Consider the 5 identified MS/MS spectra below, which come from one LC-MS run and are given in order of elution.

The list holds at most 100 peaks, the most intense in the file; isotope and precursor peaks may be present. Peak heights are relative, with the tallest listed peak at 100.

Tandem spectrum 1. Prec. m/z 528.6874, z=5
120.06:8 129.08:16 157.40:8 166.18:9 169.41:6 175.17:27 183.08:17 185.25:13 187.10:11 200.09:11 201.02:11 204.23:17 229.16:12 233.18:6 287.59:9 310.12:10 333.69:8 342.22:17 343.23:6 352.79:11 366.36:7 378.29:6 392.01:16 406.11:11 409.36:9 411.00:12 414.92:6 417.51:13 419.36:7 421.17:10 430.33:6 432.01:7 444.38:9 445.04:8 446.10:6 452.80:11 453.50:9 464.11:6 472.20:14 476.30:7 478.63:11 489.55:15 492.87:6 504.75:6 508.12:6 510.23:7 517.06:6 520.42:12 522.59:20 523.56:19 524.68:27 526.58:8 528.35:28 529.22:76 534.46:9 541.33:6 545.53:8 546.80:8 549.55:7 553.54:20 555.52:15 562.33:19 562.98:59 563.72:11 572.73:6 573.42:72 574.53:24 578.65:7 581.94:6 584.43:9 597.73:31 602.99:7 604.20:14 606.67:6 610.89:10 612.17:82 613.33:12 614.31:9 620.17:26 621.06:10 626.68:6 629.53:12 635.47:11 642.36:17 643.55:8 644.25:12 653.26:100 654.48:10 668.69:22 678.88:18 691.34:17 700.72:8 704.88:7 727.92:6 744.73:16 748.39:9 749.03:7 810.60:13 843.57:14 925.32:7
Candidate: KRPEMPAPSEVLPGRPNPLPTAER
Probability: 99%
Other candidates: none
Backbone bonds with an ion: 8 of 23 | Protein: Peptide methionine sulfoxide reductase MsrA (msrA, A0A1S1P4F3) | Order not fixed by the main ion series: K1-M5, P6-A7, P8-E10, P13-L19, T21-E23
Interpreted peaks: y1 = 175.17 | y4 = 476.30 | b10²⁺ = 562.33 | y5 = 573.42 | y5+i = 574.53 | b11²⁺ = 612.17 | b5 = 642.36 | b5+i = 643.55 | y12²⁺ = 653.26 | b12²⁺ = 668.69 | b7 = 810.60

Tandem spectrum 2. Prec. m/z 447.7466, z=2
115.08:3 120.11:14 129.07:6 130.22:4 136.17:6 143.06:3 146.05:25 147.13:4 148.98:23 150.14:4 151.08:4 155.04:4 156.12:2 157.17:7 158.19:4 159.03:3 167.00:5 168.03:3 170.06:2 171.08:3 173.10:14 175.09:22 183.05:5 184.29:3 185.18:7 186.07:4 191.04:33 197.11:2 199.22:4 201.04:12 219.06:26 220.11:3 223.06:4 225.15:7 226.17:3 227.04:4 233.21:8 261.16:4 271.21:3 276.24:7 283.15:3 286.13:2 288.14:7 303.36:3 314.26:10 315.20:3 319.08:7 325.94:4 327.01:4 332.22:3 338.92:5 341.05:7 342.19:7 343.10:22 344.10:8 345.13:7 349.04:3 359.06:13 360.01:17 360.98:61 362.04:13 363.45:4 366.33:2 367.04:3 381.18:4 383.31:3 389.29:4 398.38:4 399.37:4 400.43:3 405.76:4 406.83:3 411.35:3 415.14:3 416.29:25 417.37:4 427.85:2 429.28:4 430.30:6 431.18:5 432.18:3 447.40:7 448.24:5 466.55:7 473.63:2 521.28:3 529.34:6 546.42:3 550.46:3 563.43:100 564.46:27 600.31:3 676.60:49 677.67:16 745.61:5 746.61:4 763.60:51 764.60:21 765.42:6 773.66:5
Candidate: MSIFQIR
Probability: 99%
Other candidates: none
Backbone bonds with an ion: 5 of 6 | Order not fixed by the main ion series: Q5-I6
Interpreted peaks: Imm-F = 120.11 | y1 = 175.09 | a2 = 191.04 | b2-H2O = 201.04 | b2 = 219.06 | b3-H2O = 314.26 | b3 = 332.22 | y3 = 416.29 | y3+i = 417.37 | y4 = 563.43 | y4+i = 564.46 | y5 = 676.60 | y5+i = 677.67 | y6 = 763.60 | y6+i = 764.60

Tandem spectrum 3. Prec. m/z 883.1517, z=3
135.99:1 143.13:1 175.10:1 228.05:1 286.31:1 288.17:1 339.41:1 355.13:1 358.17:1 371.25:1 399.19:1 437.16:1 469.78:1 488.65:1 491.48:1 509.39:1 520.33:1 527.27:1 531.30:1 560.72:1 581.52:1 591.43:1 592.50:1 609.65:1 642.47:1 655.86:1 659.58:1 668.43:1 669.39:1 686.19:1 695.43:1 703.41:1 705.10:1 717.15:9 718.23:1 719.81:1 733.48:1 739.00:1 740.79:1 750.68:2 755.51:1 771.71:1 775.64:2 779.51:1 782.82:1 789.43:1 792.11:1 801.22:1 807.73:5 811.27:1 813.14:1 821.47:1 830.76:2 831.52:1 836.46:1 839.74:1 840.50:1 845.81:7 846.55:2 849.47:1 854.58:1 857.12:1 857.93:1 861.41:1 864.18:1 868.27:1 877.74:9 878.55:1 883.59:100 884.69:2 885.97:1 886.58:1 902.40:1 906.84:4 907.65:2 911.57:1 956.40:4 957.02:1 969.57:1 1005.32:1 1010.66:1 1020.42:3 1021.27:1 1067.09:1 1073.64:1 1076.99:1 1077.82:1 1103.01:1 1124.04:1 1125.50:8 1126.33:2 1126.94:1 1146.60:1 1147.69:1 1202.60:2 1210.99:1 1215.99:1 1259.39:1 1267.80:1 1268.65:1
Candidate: INGNPIKVVYAYSRPEWTALVTR
Probability: 99%
Other candidates: none
Backbone bonds with an ion: 11 of 22 | Order not fixed by the main ion series: G3-N4, A11-E16, W17-T22
Interpreted peaks: Imm-Y = 135.99 | y1 = 175.10 | b2 = 228.05 | a4 = 371.25 | b4 = 399.19 | b6-H2O = 591.43 | y6-H2O = 642.47 | y19³⁺ = 750.68 | y13²⁺ = 775.64 | y21³⁺ = 807.73 | b8 = 836.46 | y22³⁺ = 845.81 | y7 = 846.55 | y14²⁺ = 857.12 | y15²⁺ = 906.84 | y16²⁺ = 956.40 | y17²⁺ = 1020.42 | y18²⁺ = 1076.99 | y19²⁺ = 1125.50 | y21²⁺ = 1210.99 | y22²⁺ = 1267.80

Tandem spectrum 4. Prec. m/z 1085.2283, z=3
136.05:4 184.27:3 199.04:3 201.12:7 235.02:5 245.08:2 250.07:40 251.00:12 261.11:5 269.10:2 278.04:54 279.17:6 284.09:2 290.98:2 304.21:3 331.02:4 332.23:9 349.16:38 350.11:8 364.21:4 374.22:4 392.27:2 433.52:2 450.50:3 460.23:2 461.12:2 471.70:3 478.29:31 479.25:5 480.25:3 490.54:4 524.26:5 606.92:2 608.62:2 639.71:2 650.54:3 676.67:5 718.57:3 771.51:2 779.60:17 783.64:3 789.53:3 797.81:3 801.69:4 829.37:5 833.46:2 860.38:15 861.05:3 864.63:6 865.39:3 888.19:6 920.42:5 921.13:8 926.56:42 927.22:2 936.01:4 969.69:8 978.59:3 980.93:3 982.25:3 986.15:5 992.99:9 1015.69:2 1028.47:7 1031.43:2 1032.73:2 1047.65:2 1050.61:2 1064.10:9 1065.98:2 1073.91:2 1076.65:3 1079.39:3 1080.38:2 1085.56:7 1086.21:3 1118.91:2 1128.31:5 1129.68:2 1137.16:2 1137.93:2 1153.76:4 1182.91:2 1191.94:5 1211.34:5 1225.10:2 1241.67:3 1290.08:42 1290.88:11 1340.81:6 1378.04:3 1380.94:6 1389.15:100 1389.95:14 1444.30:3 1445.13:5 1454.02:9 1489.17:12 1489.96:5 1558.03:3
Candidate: NYAEPTPVQQAVLDAVPERDLLVSAQTGSGK
Probability: 98%
Other candidates: none
Backbone bonds with an ion: 8 of 30 | Order not fixed by the main ion series: N1-Y2, P5-T6, P7-V12, L13-D14, A15-V16, P17-T27, G28-K31
Interpreted peaks: Imm-Y = 136.05 | a2 = 250.07 | b2-NH3 = 261.11 | b2 = 278.04 | b3-NH3 = 332.23 | b3 = 349.16 | b3+i = 350.11 | b4-H2O = 460.23 | b4 = 478.29 | b4+i = 479.25 | y15²⁺ = 779.60 | y25³⁺ = 860.38 | y17²⁺ = 864.63 | y27³⁺ = 926.56 | y19²⁺ = 978.59 | y29³⁺ = 992.99 | y25²⁺ = 1290.08 | y27²⁺ = 1389.15 | b27²⁺ = 1454.02 | y29²⁺ = 1489.17

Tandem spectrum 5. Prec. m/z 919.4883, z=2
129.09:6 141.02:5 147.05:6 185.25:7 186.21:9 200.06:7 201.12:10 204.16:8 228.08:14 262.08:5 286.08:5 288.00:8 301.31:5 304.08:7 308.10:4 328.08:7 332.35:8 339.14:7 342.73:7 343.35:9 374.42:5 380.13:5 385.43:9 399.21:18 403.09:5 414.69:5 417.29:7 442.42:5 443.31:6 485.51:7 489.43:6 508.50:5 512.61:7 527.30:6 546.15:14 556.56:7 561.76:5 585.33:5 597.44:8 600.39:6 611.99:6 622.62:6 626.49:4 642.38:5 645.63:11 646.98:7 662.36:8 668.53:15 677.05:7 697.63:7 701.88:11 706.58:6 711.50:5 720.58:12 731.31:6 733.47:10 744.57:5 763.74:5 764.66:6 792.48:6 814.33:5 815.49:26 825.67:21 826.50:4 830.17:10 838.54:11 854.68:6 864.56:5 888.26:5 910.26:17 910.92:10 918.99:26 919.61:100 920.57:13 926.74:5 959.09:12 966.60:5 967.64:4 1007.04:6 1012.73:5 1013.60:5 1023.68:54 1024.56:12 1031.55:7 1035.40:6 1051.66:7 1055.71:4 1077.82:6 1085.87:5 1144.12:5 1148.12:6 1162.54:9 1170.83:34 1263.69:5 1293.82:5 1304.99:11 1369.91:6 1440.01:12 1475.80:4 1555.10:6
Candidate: APDDPTAFPTPLVLAGAGK
Probability: 99%
Other candidates: none
Backbone bonds with an ion: 10 of 18 | Protein: Pyrroline-5-carboxylate reductase (proC, A0AAX3WC11) | Order not fixed by the main ion series: A1-D3, P5-T6, P11-A15, G16-A17
Interpreted peaks: y1 = 147.05 | y2-H2O = 186.21 | y2 = 204.16 | y4 = 332.35 | y5-H2O = 385.43 | b4 = 399.21 | y11²⁺ = 512.61 | b6 = 597.44 | b7 = 668.53 | y15²⁺ = 720.58 | b8 = 815.49 | y9 = 825.67 | y9+i = 826.50 | precursor-H2O²⁺ = 910.26 | y10 = 926.74 | b10 = 1013.60 | y11 = 1023.68 | y11+i = 1024.56 | y12 = 1170.83 | y15 = 1440.01 | y16 = 1555.10

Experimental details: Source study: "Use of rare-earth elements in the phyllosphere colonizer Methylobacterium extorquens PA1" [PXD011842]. Material from Methylorubrum extorquens PA1 was analysed. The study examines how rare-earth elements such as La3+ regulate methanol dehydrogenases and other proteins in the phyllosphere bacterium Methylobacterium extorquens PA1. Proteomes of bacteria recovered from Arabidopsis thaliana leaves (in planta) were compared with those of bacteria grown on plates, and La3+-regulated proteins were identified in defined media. Sample conditions: strain: PA1; material: bacterial cells. The peptides result from digestion with trypsin. MS instrument: Orbitrap Fusion | fragmentation: HCD. Expect fragment mass errors of up to 0.5 m/z.